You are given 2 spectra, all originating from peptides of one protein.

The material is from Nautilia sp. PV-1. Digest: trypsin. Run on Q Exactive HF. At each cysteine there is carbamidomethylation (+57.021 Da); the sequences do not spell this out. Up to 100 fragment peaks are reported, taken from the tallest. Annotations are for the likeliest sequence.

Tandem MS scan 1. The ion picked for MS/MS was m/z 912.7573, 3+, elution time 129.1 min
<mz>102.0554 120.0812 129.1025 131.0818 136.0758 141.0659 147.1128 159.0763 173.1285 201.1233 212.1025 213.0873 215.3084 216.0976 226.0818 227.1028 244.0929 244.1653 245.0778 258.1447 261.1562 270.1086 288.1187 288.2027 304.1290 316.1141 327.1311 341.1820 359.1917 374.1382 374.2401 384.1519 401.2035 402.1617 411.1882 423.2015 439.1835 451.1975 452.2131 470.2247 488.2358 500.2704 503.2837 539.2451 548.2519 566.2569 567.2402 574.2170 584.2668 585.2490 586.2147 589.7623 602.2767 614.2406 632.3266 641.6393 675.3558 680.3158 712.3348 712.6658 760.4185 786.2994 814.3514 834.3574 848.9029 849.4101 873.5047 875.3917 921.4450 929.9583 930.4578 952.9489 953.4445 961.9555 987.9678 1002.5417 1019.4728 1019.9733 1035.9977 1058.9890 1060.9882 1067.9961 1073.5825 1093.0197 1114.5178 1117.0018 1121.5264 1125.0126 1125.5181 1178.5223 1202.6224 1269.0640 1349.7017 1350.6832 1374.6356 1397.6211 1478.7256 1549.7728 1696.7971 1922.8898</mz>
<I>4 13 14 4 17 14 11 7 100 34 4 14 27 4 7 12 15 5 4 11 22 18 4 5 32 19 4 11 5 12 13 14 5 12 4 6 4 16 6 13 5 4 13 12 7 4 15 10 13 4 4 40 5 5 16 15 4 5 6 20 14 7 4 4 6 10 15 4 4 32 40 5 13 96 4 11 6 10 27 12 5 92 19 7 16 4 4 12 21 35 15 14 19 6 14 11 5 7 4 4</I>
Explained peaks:
ion	m/z
y1	147.1128
y2	261.1562
y2^2	131.0818
y3	374.2401
y4	503.2837
y5	632.3266
y6	760.4185
y7	873.5047
y8	1002.5417
y9	1073.5825
y10	1202.6224
y11	1349.7017
y11^2	675.3558
y12	1478.7256
y13	1549.7728
y14	1696.7971
y14^2	848.9029
y16	1922.8898
y16^2	961.9555
y17^2	1019.4728
y18^2	1067.9961
y19^2	1125.0126
b2	201.1233
b3	258.1447
b4	359.1917
b5	488.2358
b6	602.2767
b8	814.3514
y1-H2O	129.1025
y16-CH4SO^2	929.9583
y16-H2O^2	952.9489
y16-NH3^2	953.4445
y18-CH4SO^2	1035.9977
y18-H2O^2	1058.9890
y19-CH4SO^2	1093.0197
b4-H2O	341.1820
b5-H2O	470.2247
b6-H2O	584.2668
b6-NH3	585.2490
a2	173.1285
int GT-H2O	141.0659
int GT	159.0763
int NP	212.1025
int PD	213.0873
int EN-CO	216.0976
int EN-H2O	226.0818
int PE	227.1028
int EN	244.0929
int GTE-H2O	270.1086
int GTE	288.1187
int NPD	327.1311
int PEM[Oxidation]	374.1382
int IGTE	401.2035
int GTEN	402.1617
int PDPE	439.1835
int ELKE	500.2704
int PEM[Oxidation]AE	574.2170
int PDPEM[Oxidation]	586.2147
E immonium	102.0554
F immonium	120.0812
y14^2+i	849.4101
y16-CH4SO^2+i	930.4578
y17^2+i	1019.9733
y19^2+i	1125.5181
Possible sequences:
1. SIGTENPDPEM[Oxidation]AEFEAELKEELNK	99%

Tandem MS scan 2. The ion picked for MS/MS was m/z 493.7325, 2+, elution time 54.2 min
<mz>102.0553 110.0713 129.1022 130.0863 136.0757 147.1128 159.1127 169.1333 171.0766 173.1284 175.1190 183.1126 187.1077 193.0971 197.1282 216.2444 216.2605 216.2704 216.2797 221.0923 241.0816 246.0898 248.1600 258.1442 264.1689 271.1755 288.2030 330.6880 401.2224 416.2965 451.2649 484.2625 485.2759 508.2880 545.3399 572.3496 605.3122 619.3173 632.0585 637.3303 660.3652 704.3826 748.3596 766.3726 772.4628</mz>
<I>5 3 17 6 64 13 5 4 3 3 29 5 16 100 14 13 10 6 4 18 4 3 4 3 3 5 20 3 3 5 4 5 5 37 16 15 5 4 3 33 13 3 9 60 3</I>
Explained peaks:
ion	m/z
y1	175.1190
y2	288.2030
y3	451.2649
y4	508.2880
y5	637.3303
y6	766.3726
b2	221.0923
y2-NH3	271.1755
y5-H2O	619.3173
y6-H2O	748.3596
a2	193.0971
E immonium	102.0553
Y immonium	136.0757
Possible sequences:
1. GYEEGYLR	99%

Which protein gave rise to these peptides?
Fumarate hydratase, alpha subunit (NAMH_1233, B9L5I8, Nautilia profundicola).

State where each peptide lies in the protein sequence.
GYEEGYLR (100-107), SIGTENPDPEMAEFEAELKEELNK (213-236).

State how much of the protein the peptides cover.
32 of 286 amino acid residues (11%).